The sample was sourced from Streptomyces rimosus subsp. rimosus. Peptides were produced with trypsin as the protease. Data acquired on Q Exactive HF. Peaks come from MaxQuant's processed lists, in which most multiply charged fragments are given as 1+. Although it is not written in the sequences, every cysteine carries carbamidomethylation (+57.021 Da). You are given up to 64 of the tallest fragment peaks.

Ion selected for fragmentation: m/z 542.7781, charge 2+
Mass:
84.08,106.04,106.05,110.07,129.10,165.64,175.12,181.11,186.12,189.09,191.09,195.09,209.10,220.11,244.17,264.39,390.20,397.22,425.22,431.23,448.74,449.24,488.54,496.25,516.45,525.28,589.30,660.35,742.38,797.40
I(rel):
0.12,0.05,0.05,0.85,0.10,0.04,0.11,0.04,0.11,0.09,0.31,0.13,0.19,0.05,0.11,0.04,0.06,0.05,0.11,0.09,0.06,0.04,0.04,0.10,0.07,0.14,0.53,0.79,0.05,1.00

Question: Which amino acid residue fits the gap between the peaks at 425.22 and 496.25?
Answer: The separation is 71.03, consistent with alanine (A) at residue mass 71.04.

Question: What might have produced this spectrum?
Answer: STVHAGTGAAGR
Confidence: 99%

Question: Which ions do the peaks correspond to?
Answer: 110.07 -> imm. H, 175.12 -> y1, 181.11 -> int. HA-CO, 189.09 -> b2, 209.10 -> int. HA, 390.20 -> y9-H2O²⁺, 397.22 -> a4, 425.22 -> b4, 431.23 -> y5, 448.74 -> y10²⁺, 496.25 -> b5, 589.30 -> y7, 660.35 -> y8, 797.40 -> y9